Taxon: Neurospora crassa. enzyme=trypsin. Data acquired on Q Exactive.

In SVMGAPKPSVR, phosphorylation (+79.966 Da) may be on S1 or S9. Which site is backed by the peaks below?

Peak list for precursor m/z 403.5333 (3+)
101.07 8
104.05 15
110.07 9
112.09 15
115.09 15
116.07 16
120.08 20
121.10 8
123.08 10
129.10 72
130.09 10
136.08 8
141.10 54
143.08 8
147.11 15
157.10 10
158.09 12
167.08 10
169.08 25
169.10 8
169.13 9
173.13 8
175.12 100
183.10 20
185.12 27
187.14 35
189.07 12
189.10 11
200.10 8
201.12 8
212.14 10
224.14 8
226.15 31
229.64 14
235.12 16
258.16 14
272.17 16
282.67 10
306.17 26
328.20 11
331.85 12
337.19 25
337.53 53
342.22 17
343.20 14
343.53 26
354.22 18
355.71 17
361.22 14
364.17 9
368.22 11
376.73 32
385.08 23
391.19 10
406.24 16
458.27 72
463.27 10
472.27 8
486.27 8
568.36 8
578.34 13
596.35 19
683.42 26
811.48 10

What is seen for y6(2+) at 342.22, y4 at 458.27 and y6 at 683.42 fits S1 and does not fit S9. The peptide is S(ph)VMGAPKPSVR, with the modification on S1.

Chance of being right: 0.99
Annotated peaks:
y1	175.12
y3	361.22
y4	458.27
y4(2+)	229.64
y6	683.42
y6(2+)	342.22
y8	811.48
y8(2+)	406.24
y1-NH3	158.09
y5-H2O	568.36
b2-H3PO4	169.10
M immonium	104.05
R-NH3 immonium	112.09